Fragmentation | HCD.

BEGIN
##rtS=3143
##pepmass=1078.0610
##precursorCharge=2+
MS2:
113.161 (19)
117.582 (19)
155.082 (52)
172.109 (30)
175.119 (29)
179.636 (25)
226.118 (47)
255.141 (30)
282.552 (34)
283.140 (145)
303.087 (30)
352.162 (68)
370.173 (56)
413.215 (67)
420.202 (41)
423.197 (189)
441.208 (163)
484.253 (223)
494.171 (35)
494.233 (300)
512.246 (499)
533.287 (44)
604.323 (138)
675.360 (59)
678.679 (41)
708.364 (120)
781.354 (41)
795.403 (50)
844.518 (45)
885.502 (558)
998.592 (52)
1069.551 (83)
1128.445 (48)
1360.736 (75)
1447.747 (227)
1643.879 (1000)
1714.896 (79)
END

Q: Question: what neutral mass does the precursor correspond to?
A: 2154.107 Da, from (m/z − 1.00728) × 2.

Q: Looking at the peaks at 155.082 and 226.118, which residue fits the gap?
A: They sit 71.036 apart, and that matches alanine (A) (residue mass 71.037).

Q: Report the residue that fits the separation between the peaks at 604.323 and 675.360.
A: The difference is 71.037, which corresponds to alanine (A), residue mass 71.037.

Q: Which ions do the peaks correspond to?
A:
m/z 155.082: b2
m/z 175.119: y1
m/z 226.118: b3
m/z 283.140: b4
m/z 352.162: b5-H2O
m/z 370.173: b5
m/z 413.215: a6
m/z 420.202: y3
m/z 423.197: b6-H2O
m/z 441.208: b6
m/z 484.253: a7
m/z 494.233: b7-H2O
m/z 512.246: b7
m/z 533.287: y4
m/z 604.323: y5
m/z 675.360: y6
m/z 708.364: b9
m/z 795.403: b10
m/z 885.502: y8
m/z 1069.551: prec-NH3++
m/z 1360.736: y13
m/z 1447.747: y14
m/z 1643.879: y16

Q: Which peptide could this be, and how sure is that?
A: PGAGSAAPVSSTSSLPLAALNMR
How sure: secure
Alternatives: -